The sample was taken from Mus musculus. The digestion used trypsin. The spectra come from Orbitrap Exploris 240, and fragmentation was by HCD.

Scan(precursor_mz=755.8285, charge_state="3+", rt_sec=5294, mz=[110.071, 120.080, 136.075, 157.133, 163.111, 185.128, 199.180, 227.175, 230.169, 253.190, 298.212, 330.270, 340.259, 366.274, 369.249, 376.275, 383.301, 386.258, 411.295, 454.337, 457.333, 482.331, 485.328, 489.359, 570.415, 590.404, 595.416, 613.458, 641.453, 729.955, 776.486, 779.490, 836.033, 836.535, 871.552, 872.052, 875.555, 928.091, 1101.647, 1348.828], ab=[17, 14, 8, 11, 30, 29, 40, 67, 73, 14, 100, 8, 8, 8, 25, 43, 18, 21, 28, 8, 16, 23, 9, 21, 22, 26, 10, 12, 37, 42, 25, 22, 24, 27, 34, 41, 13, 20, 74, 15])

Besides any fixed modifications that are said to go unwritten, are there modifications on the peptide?
Yep: a TMT 6/10/11-plex tag on K9 and a TMT 6/10/11-plex tag on K16.

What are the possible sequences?
LLALLALVK[+229.1629]PEVWTLK[+229.1629]
How sure: 99%

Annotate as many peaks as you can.
157.133 int LA-CO; 185.128 int LA; 199.180 a2; 227.175 b2; 230.169 whole tag; 298.212 b3; 369.249 int ALLA; 376.275 y1; 383.301 a4; 411.295 b4; 457.333 int VK[+229.1629]; 489.359 y2; 570.415 int LVK[+229.1629]; 590.404 y3; 595.416 b6; 641.453 int ALVK[+229.1629]; 729.955 y8++; 776.486 y4; 779.490 y9++; 836.033 y10++; 836.535 y10++ isotope; 871.552 y11++; 872.052 y11++ isotope; 875.555 y5; 928.091 y12++; 1101.647 y7

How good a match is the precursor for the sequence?
m/z calculated: 755.8287. Resulting error: -0.2 ppm.

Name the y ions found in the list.
y1, y2, y3, y4, y5, y7, y8, y9, y10, y11 and y12.

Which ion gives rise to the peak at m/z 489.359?
The signal at m/z 489.359 corresponds to y2, namely the last 2 residues (LK), charge 1+.